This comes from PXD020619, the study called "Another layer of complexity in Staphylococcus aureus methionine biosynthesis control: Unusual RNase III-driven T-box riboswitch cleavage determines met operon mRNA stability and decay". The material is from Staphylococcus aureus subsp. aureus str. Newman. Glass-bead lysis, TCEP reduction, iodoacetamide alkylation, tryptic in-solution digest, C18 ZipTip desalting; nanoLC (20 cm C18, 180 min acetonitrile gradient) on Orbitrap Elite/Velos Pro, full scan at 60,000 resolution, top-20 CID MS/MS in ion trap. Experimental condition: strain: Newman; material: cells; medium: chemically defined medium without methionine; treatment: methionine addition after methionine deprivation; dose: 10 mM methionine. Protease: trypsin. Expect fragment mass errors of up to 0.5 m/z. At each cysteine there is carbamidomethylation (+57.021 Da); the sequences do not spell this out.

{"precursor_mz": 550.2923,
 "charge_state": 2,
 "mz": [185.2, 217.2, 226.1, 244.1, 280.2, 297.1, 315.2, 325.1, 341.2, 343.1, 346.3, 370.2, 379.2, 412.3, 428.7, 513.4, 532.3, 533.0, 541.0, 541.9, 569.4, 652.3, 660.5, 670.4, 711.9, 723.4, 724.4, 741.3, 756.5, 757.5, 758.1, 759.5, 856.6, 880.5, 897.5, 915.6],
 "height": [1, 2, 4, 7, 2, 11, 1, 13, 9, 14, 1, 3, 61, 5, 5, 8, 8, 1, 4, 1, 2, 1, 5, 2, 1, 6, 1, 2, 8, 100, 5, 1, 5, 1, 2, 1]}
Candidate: ENVPFTAGVR[Label:13C(6)15N(4)]
Match confidence: very high
Modified residues: a heavy SILAC label on R10; Calculated monoisotopic mass: 1098.5697 Da; Precursor mass error: +0.3 ppm; Protein: Uncharacterized protein (NWMN_2048, A0A0H3KI18); Residues: 23-32; Species: Staphylococcus aureus; Residues the ladder does not order: E1-N2, T6-A7, G8-V9
Peak assignments: 185.2 (y1) | 226.1 (b2-H2O) | 244.1 (b2) | 325.1 (b3-H2O) | 341.2 (y3) | 343.1 (b3) | 370.2 (y7-H2O++) | 379.2 (y7++) | 428.7 (y8++) | 513.4 (y5) | 569.4 (b5-H2O) | 660.5 (y6) | 757.5 (y7) | 856.6 (y8) | 897.5 (b9-H2O)